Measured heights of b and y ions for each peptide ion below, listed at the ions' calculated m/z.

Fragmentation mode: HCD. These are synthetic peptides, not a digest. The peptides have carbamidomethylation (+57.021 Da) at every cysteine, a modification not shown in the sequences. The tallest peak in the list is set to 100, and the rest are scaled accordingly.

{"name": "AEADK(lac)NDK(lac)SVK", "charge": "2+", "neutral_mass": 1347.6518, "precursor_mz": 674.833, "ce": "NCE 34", "mz_array": [147.113, 201.087, 246.181, 272.124, 333.213, 387.151, 481.761, 533.329, 539.275, 574.793, 587.267, 648.356, 762.399, 962.515, 1077.542, 1148.579, 1277.622], "intensity_array": [30, 100, 10, 11, 32, 2, 15, 32, 7, 5, 4, 27, 73, 49, 55, 85, 3], "ann": ["y1", "b2", "y2", "b3", "y3", "b4", "y7^2+", "y4", "y8^2+", "y9^2+", "b5", "y5", "y6", "y7", "y8", "y9", "y10"]}

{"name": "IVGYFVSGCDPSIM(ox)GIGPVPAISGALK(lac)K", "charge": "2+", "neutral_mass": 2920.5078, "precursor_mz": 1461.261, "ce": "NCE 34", "mz_array": [147.113, 213.160, 270.181, 347.229, 433.245, 460.313, 531.350, 580.313, 588.372, 675.404, 788.488, 956.578, 1152.699, 1209.720, 1379.826, 1526.861, 1824.030], "intensity_array": [5, 12, 10, 26, 5, 11, 7, 10, 23, 46, 18, 100, 12, 72, 14, 11, 7], "ann": ["y1", "b2", "b3", "y2", "b4", "y3", "y4", "b5", "y5", "y6", "y7", "y9", "y11", "y12", "y14", "y15", "y18"]}

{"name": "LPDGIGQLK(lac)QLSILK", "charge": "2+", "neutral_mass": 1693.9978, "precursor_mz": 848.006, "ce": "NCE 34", "mz_array": [147.113, 211.144, 260.197, 326.171, 373.281, 383.193, 460.313, 496.277, 497.782, 553.298, 573.397, 661.869, 681.357, 701.456, 791.464, 794.441, 901.572, 994.557, 1014.656, 1122.615, 1142.714, 1199.736, 1235.699, 1312.820, 1369.841, 1484.868], "intensity_array": [50, 18, 50, 15, 16, 73, 40, 15, 9, 7, 20, 7, 20, 24, 31, 13, 47, 20, 31, 27, 15, 100, 5, 9, 20, 26], "ann": ["y1", "b2", "y2", "b3", "y3", "b4", "y4", "b5", "b9^2+", "b6", "y5", "b12^2+", "b7", "y6", "y14^2+", "b8", "y7", "b9", "y8", "b10", "y9", "y10", "b11", "y11", "y12", "y13"]}

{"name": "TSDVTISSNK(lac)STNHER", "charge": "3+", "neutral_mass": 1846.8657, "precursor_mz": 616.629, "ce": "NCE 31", "mz_array": [175.119, 189.087, 278.135, 304.114, 304.162, 403.182, 441.220, 472.233, 504.230, 529.255, 553.272, 555.263, 572.771, 596.788, 616.287, 656.311, 672.829, 704.334, 704.346, 723.353, 743.343, 772.887, 830.400, 837.384, 873.916, 943.459, 1057.502, 1105.537, 1144.534, 1231.566, 1344.650, 1445.698, 1544.719, 1544.766], "intensity_array": [25, 39, 1, 61, 10, 13, 12, 3, 6, 6, 4, 11, 16, 1, 100, 14, 29, 1, 1, 35, 41, 9, 18, 1, 7, 15, 14, 1, 13, 31, 5, 2, 1, 1], "ann": ["y1", "b2", "y4^2+", "b3", "y2", "b4", "y3", "y7^2+", "b5", "y8^2+", "b10^2+", "y4", "y9^2+", "b11^2+", "y10^2+", "y5", "y11^2+", "b13^2+", "b7", "y12^2+", "y6", "y13^2+", "y14^2+", "b15^2+", "y15^2+", "y7", "y8", "b10", "y9", "y10", "y11", "y12", "b14", "y13"]}

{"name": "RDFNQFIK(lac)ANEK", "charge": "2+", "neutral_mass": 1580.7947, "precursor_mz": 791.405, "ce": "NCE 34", "mz_array": [147.113, 272.135, 276.155, 390.198, 461.233, 461.235, 533.247, 661.305, 661.352, 808.374, 921.458, 1121.574, 1192.611, 1306.654, 1435.696], "intensity_array": [82, 12, 30, 45, 33, 33, 18, 32, 43, 53, 100, 73, 50, 32, 22], "ann": ["y1", "b2", "y2", "y3", "b7^2+", "y4", "b4", "b5", "y5", "b6", "b7", "b8", "b9", "b10", "b11"]}